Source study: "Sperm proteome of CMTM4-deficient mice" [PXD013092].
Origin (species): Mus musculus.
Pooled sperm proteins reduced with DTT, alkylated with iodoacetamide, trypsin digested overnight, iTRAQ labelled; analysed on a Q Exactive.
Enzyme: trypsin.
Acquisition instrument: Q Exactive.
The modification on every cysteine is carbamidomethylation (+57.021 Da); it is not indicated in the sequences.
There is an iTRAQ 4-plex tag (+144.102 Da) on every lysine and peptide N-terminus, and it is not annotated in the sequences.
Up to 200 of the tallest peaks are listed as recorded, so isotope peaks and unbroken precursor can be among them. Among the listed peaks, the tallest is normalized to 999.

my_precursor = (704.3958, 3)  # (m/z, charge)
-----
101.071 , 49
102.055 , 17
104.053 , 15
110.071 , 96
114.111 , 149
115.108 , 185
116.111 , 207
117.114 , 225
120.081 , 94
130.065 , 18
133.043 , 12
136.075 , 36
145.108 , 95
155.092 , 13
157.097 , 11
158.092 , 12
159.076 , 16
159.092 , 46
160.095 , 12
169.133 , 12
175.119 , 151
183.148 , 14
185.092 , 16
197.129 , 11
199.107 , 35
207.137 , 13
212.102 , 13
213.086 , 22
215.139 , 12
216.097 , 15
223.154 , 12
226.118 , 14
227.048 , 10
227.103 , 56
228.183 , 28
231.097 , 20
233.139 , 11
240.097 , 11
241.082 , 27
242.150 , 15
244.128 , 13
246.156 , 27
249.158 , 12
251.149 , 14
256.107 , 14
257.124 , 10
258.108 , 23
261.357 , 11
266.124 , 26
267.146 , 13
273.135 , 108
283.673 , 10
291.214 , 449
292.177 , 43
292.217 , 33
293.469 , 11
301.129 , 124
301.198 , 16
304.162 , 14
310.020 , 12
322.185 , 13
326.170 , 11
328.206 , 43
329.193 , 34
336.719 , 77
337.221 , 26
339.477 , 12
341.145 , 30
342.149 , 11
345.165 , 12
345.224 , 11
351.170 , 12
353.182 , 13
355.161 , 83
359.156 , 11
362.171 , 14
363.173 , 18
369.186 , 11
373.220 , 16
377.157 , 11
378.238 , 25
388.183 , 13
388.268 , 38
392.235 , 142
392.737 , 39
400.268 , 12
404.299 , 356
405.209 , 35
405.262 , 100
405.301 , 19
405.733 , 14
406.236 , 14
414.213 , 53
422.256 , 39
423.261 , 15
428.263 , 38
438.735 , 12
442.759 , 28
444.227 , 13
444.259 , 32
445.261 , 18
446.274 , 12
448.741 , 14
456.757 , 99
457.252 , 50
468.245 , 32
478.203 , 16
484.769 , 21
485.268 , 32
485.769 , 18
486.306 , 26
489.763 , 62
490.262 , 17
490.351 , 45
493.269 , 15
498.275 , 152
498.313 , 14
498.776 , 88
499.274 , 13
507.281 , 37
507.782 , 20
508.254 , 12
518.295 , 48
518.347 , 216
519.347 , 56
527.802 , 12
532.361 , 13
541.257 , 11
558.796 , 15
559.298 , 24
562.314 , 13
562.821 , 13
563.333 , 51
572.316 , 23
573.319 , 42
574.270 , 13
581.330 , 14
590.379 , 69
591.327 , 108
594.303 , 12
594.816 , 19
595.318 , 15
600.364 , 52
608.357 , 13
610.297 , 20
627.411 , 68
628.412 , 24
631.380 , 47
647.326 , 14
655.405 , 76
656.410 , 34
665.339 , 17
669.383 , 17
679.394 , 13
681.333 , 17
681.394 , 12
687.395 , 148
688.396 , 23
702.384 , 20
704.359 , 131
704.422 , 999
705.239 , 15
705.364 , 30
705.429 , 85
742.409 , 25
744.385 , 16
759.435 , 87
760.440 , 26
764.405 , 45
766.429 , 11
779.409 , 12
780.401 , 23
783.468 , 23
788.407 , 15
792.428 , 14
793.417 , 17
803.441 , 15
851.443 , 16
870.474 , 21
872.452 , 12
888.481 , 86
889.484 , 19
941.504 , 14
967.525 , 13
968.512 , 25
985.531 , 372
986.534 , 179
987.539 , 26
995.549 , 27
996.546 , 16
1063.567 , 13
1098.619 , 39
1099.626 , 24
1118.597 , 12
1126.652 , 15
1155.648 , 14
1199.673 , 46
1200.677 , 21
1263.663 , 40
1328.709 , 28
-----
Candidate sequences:
  FLLHQETLPEQLLTER: probable, 90%
Mods: only the fixed ones
Calculated monoisotopic mass: 2110.1544 Da
Bonds covered: 15 of 15
Organism: Mus musculus
Precursor neutral mass: 2110.166 Da
Residues whose order the peaks leave open: none
Fragment assignments:
* 101.071 = imm(Q)
* 102.055 = imm(E)
* 110.071 = imm(H)
* 114.111 = reporter
* 115.108 = reporter
* 116.111 = reporter
* 117.114 = reporter
* 120.081 = imm(F)
* 145.108 = cleaved tag
* 158.092 = y1-NH3+
* 175.119 = y1+
* 197.129 = internal-TL-H2O
* 199.107 = internal-PE-CO
* 213.086 = internal-ET-H2O
* 215.139 = internal-TL
* 223.154 = internal-LH-CO
* 227.103 = internal-PE
* 231.097 = internal-ET
* 240.097 = internal-QE-H2O
* 242.150 = internal-QL
* 251.149 = internal-LH
* 258.108 = internal-QE
* 266.124 = internal-HQ
* 292.177 = b1+
* 304.162 = y2+
* 328.206 = b4++
* 341.145 = internal-QET-H2O
* 342.149 = internal-QET-H2O 13C
* 355.161 = internal-PEQ
* 359.156 = internal-QET
* 388.183 = y3-NH3+
* 392.235 = b5++
* 392.737 = b5++ 13C
* 405.209 = y3+
* 405.262 = b2+
* 456.757 = b6++
* 468.245 = internal-LPEQ
* 490.351 = a3+
* 493.269 = y8++
* 498.275 = b7-H2O++
* 498.776 = b7-H2O++ 13C
* 499.274 = b7-H2O++ 13C2
* 507.281 = b7++
* 507.782 = b7++ 13C
* 508.254 = internal-LHQE
* 518.295 = y4+
* 518.347 = b3+
* 519.347 = b3+ 13C
* 581.330 = internal-PEQLL
* 591.327 = y10-H2O++
* 627.411 = a4+
* 628.412 = a4+ 13C
* 631.380 = y5+
* 655.405 = b4+
* 656.410 = b4+ 13C
* 742.409 = y6-NH3+
* 759.435 = y6+
* 760.440 = y6+ 13C
* 766.429 = b5-NH3+
* 783.468 = b5+
* 788.407 = y13-H2O++
* 870.474 = y7-H2O+
* 888.481 = y7+
* 889.484 = y7+ 13C
* 967.525 = y8-H2O+
* 968.512 = y8-NH3+
* 985.531 = y8+
* 986.534 = y8+ 13C
* 987.539 = y8+ 13C2
* 995.549 = b7-H2O+
* 996.546 = b7-H2O+ 13C
* 1098.619 = y9+
* 1099.626 = y9+ 13C
* 1199.673 = y10+
* 1200.677 = y10+ 13C
* 1328.709 = y11+